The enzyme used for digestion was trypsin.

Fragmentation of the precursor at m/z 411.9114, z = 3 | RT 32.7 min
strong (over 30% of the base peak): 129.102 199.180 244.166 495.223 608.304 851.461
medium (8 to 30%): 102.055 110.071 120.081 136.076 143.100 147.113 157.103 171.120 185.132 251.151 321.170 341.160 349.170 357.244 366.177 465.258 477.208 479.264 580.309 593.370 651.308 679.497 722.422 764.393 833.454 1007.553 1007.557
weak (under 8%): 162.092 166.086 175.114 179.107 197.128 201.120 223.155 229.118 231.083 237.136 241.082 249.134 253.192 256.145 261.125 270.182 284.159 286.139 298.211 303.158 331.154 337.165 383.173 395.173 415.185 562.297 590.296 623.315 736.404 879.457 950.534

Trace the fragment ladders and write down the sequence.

The 3+ precursor ion, m/z 411.9114, has neutral mass 1232.712 Da.

Reading the y ions from the C-terminus, with water plus a proton (19.018) as the start:
y1 147.113: +128.095 = K
y2 244.166: +97.053 = P
y3 357.244: +113.078 = L/I
y5 593.370: +236.126 = a mass that would fit H + V
y6 722.422: +129.052 = E
y7 851.461: +129.039 = E
y8 950.534: +99.073 = V
y9 1007.553: +57.019 = G
From: last y ion; to: whole peptide (MH+); difference: 226.17 = tentatively L/I + L/I

The steps fix [226.17]GVEE[236.126]LPK, where a mass stands for residues that they leave open. L is written for L/I.

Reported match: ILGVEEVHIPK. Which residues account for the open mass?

IL weighs 226.168, for the gap of 226.17.
VH weighs 236.127, for the gap of 236.126.
The peptide's calculated mass is 1232.713 Da.

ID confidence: 0.99
Annotated peaks: y(1) (147.113); y(2) (244.166); y(3) (357.244); y(5) (593.370); y(6) (722.422); y(7) (851.461); y(8) (950.534); y(9) (1007.553); y(1)-H2O (129.102); y(7)-H2O (833.454); a(2) (199.180); internal LGV (270.182); internal GVE (286.139); internal EVH (366.177); internal GVEE (415.185); internal EVHI (479.264); internal EEVH (495.223); imm E (102.055); imm H (110.071)